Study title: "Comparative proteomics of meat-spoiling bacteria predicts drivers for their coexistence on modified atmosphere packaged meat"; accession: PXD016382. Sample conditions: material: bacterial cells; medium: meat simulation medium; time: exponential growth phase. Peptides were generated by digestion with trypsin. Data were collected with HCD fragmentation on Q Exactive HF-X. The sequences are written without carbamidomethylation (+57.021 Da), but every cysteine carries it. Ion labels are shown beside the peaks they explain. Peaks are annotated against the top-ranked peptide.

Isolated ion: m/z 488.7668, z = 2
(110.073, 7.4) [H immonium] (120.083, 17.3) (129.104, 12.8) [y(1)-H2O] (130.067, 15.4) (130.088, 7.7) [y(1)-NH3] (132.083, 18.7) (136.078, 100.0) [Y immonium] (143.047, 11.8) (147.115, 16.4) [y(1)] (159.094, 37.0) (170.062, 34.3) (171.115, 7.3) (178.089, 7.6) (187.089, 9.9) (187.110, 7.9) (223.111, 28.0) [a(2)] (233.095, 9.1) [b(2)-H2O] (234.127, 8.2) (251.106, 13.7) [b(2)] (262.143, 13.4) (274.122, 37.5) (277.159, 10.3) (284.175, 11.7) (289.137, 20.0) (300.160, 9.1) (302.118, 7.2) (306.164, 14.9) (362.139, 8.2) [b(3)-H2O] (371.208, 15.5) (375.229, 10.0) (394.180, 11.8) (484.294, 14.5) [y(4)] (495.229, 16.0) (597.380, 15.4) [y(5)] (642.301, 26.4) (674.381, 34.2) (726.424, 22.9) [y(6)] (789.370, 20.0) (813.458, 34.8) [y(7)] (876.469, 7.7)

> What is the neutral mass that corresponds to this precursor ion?
975.519 Da, from (m/z − 1.00728) × 2.

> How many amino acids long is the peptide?
Residue count: 8.

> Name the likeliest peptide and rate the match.
1. YSEISHLK | very high, 99%
Probable co-eluting peptide: WFFTCSK [z=2] - y(3) 394.180, y(4) 495.229, y(5) 642.301, y(6) 789.370